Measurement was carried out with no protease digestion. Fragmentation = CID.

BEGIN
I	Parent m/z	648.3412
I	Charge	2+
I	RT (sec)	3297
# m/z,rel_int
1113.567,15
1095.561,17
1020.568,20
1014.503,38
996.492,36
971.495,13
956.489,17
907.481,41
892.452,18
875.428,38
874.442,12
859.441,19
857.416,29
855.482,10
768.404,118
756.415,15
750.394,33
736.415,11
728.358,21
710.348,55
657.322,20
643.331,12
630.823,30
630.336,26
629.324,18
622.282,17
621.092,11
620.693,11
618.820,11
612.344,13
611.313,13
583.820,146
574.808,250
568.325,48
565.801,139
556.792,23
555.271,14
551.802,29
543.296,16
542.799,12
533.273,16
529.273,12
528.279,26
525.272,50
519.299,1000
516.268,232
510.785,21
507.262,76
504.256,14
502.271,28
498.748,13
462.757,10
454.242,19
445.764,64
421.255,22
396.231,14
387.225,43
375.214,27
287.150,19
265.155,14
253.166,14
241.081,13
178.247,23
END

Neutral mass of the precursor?
It is 1294.668 Da, since (m/z − 1.00728) × 2 gives that value.

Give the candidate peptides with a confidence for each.
1) EEIREAFRVF [0.99]

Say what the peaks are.
mz,ion
519.299,y8 2+
516.268,b8 2+
583.820,y9 2+
565.801,b9 2+
768.404,y6
507.262,b8-H2O 2+
710.348,b6-H2O
568.325,y4
907.481,y7-NH3
1014.503,b8-NH3
875.428,b7
750.394,y6-H2O
857.416,b7-H2O
375.214,int. AFR
528.279,b4
556.792,b9-H2O 2+
421.255,y3
728.358,b6
510.785,y8-NH3 2+
1020.568,y8-NH3
657.322,b5
454.242,y7-NH3 2+
629.324,a5
1113.567,b9-NH3
504.256,int. REAF
265.155,y2
241.081,b2-H2O
462.757,y7 2+